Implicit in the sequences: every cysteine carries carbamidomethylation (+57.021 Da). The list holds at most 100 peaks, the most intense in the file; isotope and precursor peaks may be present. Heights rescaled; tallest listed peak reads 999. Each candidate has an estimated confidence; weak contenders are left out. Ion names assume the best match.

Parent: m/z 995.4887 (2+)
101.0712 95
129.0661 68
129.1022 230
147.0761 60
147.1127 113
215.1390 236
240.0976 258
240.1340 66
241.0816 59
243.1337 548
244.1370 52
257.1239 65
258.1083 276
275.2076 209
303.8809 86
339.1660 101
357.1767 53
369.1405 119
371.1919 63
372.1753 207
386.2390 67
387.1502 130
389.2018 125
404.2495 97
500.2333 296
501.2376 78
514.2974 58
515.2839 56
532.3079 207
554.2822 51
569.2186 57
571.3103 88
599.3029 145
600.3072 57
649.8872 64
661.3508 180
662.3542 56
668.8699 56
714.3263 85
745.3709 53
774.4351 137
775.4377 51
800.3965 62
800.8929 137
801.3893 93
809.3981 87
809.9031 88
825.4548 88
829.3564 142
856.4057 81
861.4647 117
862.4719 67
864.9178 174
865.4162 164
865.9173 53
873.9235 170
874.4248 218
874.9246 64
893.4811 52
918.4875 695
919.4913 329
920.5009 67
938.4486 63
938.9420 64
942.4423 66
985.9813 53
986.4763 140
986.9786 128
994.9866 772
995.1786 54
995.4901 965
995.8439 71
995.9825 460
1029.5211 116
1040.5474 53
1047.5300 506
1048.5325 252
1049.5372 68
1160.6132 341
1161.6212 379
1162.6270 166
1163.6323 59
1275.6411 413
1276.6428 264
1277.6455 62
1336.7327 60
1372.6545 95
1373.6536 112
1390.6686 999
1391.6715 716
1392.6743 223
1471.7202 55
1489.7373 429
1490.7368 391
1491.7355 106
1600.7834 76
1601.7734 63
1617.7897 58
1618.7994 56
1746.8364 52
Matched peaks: 147.1127 y1 +K; 275.2076 y2 +K; 404.2495 y3 +E; 532.3079 y4 +Q; 661.3508 y5 +E; 774.4351 y6 +L; 861.4647 y7 +S; 918.4875 y8 +G; 1047.5300 y9 +E; 1160.6132 y10 +L; 1275.6411 y11 +D; 1390.6686 y12 +D; 874.4248 y15++ +QQT; 243.1337 b2 +LE; 371.1919 b3 +Q; 129.1022 y1-H2O; 386.2390 y3-H2O; 514.2974 y4-H2O; 515.2839 y4-NH3; 1029.5211 y9-H2O; 1372.6545 y12-H2O; 1373.6536 y12-NH3; 215.1390 a2; 986.4763 precursor-H2O++; 995.4901 precursor++; 240.0976 EQ-H2O internal; 257.1239 QQ internal; 258.1083 EQ internal; 369.1405 EQE-H2O internal; 387.1502 EQE internal; 500.2333 LEQE internal; 101.0712 imm. Q; 244.1370 b2 isotope; 501.2376 LEQE internal isotope; 662.3542 y5 isotope; 775.4377 y6 isotope; 862.4719 y7 isotope; 874.9246 y15++ isotope; 919.4913 y8 isotope; 920.5009 y8 2nd isotope; 986.9786 precursor-H2O++ isotope; 1048.5325 y9 isotope; 1049.5372 y9 2nd isotope; 1161.6212 y10 isotope; 1162.6270 y10 2nd isotope; 1163.6323 y10 3rd isotope; 1276.6428 y11 isotope; 1277.6455 y11 2nd isotope; 1391.6715 y12 isotope; 1392.6743 y12 2nd isotope
Rank 1: LEQQTDDLEGSLEQEKK
Est. probability: 0.99
Mods: none
Calculated mass: 1988.9538 Da
Error: +4.5 ppm
Explained intensity: 66%
Protein: Myosin-13 (MYH13, Q9UKX3)
Protein positions: 1031-1047
Organism: Homo sapiens

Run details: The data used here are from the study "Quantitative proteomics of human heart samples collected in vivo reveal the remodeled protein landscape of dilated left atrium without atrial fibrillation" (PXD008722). Species of origin: Homo sapiens. Conditions of this sample: material: right atrium biopsy; clinical group: mitral valve regurgitation; fraction: 9. Enzyme: trypsin. Instrument: Q Exactive (fragmentation by HCD).